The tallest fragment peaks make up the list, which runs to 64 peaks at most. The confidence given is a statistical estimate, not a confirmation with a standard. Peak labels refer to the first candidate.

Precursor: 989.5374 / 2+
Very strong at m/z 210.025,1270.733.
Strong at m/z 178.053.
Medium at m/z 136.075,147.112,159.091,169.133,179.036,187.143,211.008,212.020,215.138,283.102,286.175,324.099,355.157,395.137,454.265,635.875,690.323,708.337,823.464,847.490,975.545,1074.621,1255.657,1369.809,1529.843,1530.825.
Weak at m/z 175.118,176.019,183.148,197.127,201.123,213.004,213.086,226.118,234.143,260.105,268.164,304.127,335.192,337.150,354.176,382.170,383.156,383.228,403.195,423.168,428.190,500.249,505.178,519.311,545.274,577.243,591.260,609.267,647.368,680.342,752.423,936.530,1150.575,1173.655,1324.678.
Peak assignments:
- y12, 1270.733
- b3, 286.175
- b2, 215.138
- Y immonium, 136.075
- y13, 1369.809
- y10, 1074.621
- a2, 187.143
- y14, 1529.843
- y9, 975.545
- y8, 847.490
- AYC[Carbamidomethyl] internal, 395.137
- b6, 708.337
- YC[Carbamidomethyl] internal, 324.099
- y1, 147.112
- y12 2+, 635.875
- b6-H2O, 690.323
- y14 M+1, 1530.825
- a6, 680.342
- b2-H2O, 197.127
- y3, 335.192
- y5, 519.311
- b5, 609.267
- y6, 647.368
- b5-H2O, 591.260
- y2, 234.143
- C[Carbamidomethyl]V internal, 260.105
- b3-H2O, 268.164
- YC[Carbamidomethyl]V internal, 423.168
- SL internal, 201.123
Top hit: TLAYC[Carbamidomethyl]VPVVQSLQALTSK
Probability correct: 99%
Also possible: -
Modified residues: carbamidomethylation on C5 | Formula: C88H148N22O27S | Backbone bonds with an ion: 13 of 17 | Source protein: ATP-dependent DNA helicase DDX31 (Ddx31, Q6NZQ2) | Position in protein: 155-172 | Neutral mass: 1977.060 Da

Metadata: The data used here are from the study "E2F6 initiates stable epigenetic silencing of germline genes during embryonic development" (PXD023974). Sample origin: Mus musculus. Experimental condition: strain: E14TG2a embryonic stem cells; material: nuclear extract; genotype: 3xHA-E2F6 expressing; treatment: anti-HA immunoprecipitation. Spectra were acquired on Q Exactive Plus.